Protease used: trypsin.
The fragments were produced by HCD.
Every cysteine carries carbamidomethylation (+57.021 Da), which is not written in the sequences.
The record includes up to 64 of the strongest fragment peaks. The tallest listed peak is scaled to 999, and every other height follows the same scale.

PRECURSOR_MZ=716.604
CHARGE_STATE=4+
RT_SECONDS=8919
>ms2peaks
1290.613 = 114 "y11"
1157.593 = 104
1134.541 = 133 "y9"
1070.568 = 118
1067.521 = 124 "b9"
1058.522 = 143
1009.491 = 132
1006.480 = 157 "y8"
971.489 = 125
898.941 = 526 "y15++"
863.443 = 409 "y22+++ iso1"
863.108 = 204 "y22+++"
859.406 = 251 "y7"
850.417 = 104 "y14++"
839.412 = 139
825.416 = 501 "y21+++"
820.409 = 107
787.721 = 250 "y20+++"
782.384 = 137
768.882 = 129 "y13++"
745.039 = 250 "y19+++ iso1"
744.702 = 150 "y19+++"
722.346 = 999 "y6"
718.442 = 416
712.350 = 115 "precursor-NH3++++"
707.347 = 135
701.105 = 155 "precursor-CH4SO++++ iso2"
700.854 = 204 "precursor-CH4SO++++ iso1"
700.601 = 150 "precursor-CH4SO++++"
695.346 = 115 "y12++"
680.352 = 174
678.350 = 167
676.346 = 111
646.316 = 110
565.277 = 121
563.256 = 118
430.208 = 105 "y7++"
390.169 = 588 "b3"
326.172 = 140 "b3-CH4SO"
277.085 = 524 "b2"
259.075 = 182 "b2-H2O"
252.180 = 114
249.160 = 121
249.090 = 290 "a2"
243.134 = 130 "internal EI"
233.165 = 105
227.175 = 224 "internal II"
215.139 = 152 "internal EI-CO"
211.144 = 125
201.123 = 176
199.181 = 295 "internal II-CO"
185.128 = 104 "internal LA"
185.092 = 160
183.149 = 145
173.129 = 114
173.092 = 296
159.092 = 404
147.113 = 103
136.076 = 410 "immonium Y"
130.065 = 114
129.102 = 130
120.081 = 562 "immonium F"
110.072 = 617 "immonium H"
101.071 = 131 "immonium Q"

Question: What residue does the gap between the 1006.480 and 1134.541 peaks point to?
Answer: The gap amounts to 128.061; the matching residue is glutamine (Q) at residue mass 128.059.

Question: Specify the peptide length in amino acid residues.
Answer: Number of residues: 24.

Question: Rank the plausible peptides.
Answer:
  M[Oxidation]EIIELANHPYFVGVQFHPEFSSR - confident, 99%

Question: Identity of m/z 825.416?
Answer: The signal at m/z 825.416 corresponds to y21+++, namely the last 21 residues (IELANHPYFVGVQFHPEFSSR), charge 3+.